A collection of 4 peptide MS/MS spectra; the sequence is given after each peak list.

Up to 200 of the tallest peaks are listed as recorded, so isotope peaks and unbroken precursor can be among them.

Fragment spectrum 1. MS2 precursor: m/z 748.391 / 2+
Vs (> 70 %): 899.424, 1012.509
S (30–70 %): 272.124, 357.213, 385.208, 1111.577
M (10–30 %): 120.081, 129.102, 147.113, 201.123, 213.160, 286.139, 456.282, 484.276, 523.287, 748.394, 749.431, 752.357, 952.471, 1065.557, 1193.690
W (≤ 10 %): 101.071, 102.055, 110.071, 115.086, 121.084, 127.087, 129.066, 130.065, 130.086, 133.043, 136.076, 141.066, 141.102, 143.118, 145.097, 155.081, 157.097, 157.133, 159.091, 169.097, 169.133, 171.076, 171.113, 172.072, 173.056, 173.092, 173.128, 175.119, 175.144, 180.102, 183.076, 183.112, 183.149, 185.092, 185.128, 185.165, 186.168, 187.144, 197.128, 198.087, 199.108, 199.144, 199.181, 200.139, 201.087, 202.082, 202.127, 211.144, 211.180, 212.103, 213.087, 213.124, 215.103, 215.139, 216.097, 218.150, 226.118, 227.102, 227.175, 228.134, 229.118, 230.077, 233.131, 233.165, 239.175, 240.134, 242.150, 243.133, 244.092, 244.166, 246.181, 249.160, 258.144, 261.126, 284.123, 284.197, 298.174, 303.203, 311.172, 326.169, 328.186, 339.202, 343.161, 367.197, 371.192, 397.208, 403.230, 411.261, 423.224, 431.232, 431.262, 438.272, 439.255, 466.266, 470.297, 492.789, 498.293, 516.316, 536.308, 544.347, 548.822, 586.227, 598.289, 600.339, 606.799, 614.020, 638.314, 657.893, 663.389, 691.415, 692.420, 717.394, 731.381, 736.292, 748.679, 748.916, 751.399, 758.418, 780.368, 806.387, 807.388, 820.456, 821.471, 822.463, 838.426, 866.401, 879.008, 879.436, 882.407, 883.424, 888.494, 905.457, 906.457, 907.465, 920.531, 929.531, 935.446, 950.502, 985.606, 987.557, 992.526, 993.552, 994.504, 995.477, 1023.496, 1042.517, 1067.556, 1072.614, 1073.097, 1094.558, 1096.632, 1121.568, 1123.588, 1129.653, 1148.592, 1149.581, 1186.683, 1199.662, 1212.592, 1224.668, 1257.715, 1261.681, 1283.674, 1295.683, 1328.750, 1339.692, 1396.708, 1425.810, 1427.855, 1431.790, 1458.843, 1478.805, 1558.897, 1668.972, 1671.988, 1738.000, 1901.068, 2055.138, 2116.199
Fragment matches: y1 147.113 | y3 423.224 | y4 536.308 | y6 751.399 | y7 838.426 | y8 952.471 | y9 1065.557 | y10 1212.592 | y10^2+ 606.799 | b2 171.113 | b3 284.197 | b4 431.232 | y1-H2O 129.102 | y1-NH3 130.086 | y2-H2O 258.144 | y6-H2O^2+ 367.197 | y8-NH3 935.446 | y10-CH4SO 1148.592 | y10-NH3^2+ 598.289 | y11-CH4SO 1261.681 | a2 143.118 | p^2+ 748.394 | imm Q 101.071 | imm E 102.055 | imm F 120.081 | imm F isotope 121.084
Candidates, best first:
1) GIIM[Oxidation]LNSSQIFEK (prob. 90%)
Modified residues: oxidation on M4; Chemical formula: C66H110N16O21S; Intensity explained: 15%; Bond coverage: 9 of 12

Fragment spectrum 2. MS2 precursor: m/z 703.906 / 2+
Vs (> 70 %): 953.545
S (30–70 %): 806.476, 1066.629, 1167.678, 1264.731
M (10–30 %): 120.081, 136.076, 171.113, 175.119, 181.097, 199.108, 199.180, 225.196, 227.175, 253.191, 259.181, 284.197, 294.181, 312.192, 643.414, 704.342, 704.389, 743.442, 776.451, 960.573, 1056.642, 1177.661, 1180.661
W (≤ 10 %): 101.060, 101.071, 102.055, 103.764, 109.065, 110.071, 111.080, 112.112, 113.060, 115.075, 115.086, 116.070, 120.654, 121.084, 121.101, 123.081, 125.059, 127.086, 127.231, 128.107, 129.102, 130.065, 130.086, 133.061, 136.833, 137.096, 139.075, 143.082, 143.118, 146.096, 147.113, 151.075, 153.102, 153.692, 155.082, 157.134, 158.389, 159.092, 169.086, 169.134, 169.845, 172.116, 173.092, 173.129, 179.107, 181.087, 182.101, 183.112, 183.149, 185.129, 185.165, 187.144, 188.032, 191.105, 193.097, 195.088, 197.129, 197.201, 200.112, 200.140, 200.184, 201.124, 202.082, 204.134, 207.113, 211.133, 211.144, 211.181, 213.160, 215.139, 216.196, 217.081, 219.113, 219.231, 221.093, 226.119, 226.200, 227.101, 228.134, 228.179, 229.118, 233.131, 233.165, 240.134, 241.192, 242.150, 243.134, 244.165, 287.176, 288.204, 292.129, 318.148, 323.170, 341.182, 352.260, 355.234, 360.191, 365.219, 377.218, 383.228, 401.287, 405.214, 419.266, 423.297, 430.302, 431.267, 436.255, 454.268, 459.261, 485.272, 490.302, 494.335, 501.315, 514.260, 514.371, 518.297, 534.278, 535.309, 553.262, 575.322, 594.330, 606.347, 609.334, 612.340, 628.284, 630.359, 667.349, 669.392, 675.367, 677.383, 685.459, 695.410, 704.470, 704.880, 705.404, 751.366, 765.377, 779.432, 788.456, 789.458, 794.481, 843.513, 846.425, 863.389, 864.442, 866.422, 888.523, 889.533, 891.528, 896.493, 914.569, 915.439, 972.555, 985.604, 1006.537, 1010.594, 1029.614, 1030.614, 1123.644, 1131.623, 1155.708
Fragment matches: y1 175.119 | y2 288.204 | y3 401.287 | y4 514.371 | y5 643.414 | y6 806.476 | y7 953.545 | y8 1066.629 | y9 1167.678 | y10 1264.731 | b2 143.082 | b3 240.134 | b4 341.182 | b5 454.268 | y6-NH3 789.458 | b4-H2O 323.170 | b5-H2O 436.255 | a2 115.086 | internal PT-CO 171.113 | internal PT-H2O 181.097 | internal TI-CO 187.144 | internal TI-H2O 197.129 | internal PT 199.108 | internal LL-CO 199.180 | internal TI 215.139 | internal LL 227.175 | internal EL 243.134 | internal PTI-H2O 294.181 | internal PTI 312.192 | internal APTI 383.228 | internal PTIF 459.261 | internal PTIFYE 751.366 | imm E 102.055 | imm F 120.081 | imm Y 136.076 | imm F isotope 121.084 | internal PT-CO isotope 172.116 | internal PT-H2O isotope 182.101 | internal PT isotope 200.112 | internal LL-CO isotope 200.184 | internal LL isotope 228.179
Candidates, best first:
1) AAPTIFYELLLR (prob. 99%)
Modified residues: none; Chemical formula: C68H107N15O17; Intensity explained: 52%; Bond coverage: 10 of 11

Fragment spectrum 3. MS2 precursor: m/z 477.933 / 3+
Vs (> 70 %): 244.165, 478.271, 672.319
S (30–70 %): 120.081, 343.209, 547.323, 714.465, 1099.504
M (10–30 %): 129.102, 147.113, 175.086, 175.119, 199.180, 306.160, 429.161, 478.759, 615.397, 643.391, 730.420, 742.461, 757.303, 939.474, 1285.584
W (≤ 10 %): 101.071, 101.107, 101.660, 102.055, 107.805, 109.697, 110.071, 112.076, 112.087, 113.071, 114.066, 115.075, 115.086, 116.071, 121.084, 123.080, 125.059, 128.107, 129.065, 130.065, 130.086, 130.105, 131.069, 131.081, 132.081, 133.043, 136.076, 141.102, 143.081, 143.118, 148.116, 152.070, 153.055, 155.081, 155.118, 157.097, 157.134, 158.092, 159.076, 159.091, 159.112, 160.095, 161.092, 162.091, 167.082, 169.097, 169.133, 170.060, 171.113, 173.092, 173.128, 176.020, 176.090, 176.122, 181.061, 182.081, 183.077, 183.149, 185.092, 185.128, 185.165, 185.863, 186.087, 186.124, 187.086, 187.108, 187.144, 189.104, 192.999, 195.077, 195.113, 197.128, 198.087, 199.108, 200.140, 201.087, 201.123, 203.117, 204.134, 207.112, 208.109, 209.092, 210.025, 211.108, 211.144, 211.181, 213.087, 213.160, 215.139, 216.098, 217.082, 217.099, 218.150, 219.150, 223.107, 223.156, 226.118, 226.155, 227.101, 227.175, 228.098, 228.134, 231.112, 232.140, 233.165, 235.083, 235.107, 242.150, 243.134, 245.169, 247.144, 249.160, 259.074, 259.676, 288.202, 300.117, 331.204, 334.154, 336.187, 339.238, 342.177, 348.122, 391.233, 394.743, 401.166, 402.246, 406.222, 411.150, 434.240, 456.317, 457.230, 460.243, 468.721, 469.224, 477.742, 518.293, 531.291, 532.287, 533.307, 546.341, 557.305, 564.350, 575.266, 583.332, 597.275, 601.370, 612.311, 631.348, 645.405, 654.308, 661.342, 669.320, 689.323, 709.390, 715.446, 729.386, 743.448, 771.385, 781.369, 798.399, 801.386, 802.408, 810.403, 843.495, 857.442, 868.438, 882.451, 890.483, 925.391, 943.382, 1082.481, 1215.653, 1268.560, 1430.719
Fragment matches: y1 147.113 | y2 244.165 | y3^2+ 187.108 | y4 460.243 | y5 575.266 | y6 672.319 | y7 771.385 | y8 868.438 | b2 226.118 | b5 564.350 | b6^2+ 331.204 | y1-H2O 129.102 | y1-NH3 130.086 | y2-H2O 226.155 | y6-H2O 654.308 | b2-H2O 208.109 | b2-NH3 209.092 | b3-NH3^2+ 169.097 | b4-NH3 434.240 | b5-H2O 546.341 | b5-NH3 547.323 | b6-H2O 643.391 | b7-H2O 742.461 | b7-NH3 743.448 | a1 101.071 | internal PDS 300.117 | internal KPL 339.238 | internal PDSE 429.161 | imm K 101.107 | imm E 102.055 | y1-H2O isotope 130.105 | y1 isotope 148.116 | y2 isotope 245.169
Candidates, best first:
1) QPKPLPVPDSEPK (prob. 99%)
Modified residues: none; Chemical formula: C65H106N16O20; Intensity explained: 34%; Bond coverage: 9 of 12

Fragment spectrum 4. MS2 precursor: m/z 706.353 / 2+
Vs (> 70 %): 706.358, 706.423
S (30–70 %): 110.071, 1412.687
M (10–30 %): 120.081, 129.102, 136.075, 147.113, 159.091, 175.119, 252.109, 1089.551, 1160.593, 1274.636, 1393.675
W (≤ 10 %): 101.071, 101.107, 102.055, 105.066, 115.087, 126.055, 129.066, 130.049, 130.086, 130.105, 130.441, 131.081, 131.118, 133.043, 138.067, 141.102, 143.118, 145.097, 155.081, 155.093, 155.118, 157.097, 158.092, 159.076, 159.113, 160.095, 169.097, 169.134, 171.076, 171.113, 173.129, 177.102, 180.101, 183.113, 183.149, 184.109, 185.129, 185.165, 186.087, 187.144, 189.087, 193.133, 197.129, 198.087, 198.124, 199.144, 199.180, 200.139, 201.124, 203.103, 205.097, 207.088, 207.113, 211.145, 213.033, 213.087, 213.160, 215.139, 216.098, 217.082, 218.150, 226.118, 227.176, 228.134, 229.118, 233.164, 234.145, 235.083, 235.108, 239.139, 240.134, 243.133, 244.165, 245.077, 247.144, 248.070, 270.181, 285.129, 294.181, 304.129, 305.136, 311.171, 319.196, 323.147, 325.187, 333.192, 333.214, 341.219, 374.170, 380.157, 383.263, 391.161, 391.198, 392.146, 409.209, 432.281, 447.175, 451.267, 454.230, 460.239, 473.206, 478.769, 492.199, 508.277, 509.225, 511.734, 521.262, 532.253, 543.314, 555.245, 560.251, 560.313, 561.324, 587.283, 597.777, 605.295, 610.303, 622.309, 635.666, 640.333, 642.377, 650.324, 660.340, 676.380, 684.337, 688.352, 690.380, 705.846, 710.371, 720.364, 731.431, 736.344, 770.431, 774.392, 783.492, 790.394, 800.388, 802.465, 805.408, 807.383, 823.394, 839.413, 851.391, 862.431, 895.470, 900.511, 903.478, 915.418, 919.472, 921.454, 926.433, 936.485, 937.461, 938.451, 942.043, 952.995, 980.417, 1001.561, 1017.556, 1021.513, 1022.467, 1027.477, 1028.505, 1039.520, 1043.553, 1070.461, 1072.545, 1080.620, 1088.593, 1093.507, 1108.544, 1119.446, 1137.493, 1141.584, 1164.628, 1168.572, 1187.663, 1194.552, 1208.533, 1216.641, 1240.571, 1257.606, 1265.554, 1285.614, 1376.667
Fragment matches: y1 147.113 | y2 218.150 | y3 319.196 | y4 432.281 | y5 561.324 | y7 790.394 | y8 903.478 | y9 1089.551 | y10 1160.593 | y11 1274.636 | b2 252.109 | b3 323.147 | b4 509.225 | b5 622.309 | b8 980.417 | b9 1093.507 | b10 1194.552 | b10^2+ 597.777 | y1-H2O 129.102 | y1-NH3 130.086 | y2-H2O 200.139 | y2-NH3 201.124 | y5-H2O 543.314 | y11-NH3 1257.606 | b2-NH3 235.083 | b3-H2O 305.136 | b4-NH3 492.199 | imm K 101.107 | imm E 102.055 | imm H 110.071 | imm W 159.091 | y1-H2O isotope 130.105 | imm W isotope 160.095
Candidates, best first:
1) HNAWLNDELTAK (prob. 99%)
Modified residues: none; Chemical formula: C62H94N18O20; Intensity explained: 26%; Bond coverage: 10 of 11

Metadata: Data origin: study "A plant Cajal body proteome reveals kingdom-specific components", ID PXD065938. The sample material stems from Nicotiana benthamiana. Protease: trypsin. These are deconvoluted peaks, so an ion of higher charge, the precursor included, can appear at its 1+ m/z.